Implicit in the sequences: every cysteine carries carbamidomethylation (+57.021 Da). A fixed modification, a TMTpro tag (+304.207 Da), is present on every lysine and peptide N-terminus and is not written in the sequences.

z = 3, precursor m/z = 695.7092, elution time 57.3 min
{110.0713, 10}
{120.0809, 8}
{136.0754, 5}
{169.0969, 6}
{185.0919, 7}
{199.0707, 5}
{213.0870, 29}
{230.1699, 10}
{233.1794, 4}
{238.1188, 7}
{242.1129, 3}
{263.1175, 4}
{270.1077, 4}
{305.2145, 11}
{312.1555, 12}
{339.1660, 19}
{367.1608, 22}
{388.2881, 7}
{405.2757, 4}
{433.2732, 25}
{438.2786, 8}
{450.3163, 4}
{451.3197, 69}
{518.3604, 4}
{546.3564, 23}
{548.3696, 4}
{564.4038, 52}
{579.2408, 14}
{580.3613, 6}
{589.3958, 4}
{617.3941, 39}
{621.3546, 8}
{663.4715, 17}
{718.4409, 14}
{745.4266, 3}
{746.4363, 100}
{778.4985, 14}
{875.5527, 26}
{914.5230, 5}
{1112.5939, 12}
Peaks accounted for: 451.32 -> y1; 564.40 -> y2; 663.47 -> y3; 778.50 -> y4; 875.55 -> y5; 438.28 -> y5^2; 433.27 -> b1; 546.36 -> b2; 617.39 -> b3; 746.44 -> b4; 914.52 -> b6; 621.35 -> y9-H3PO4^2; 1112.59 -> b8-H3PO4; 405.28 -> a1; 518.36 -> a2; 589.40 -> a3; 718.44 -> a4; 169.10 -> internal PA; 185.09 -> internal PD-CO; 213.09 -> internal PD; 312.16 -> internal PDV; 305.21 -> intact tag
Sequence: QLAEPAS[+79.9663]EPDVLK, almost certain, 99%
PTMs: phosphorylation on S7 | Molecular formula: C77[13C]14H152N17[15N]4O31P | Calculated mass: 2084.1052 Da | Intensity explained: 78% | Neutral mass: 2084.106 Da

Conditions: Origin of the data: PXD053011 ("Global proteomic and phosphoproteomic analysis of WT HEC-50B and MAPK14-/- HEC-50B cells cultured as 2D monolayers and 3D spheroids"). Taxonomy: Homo sapiens. Conditions of this sample: strain: HEC-50B; material: cells; time: 12 days culture; extract: phosphopeptides (Fe-NTA enrichment); mixed conditions: wild type and MAPK14 knockout, 2D monolayer and 3D spheroid; fraction: 4. Digested with trypsin. Acquisition details: instrument Orbitrap Exploris 480, fragmentation HCD.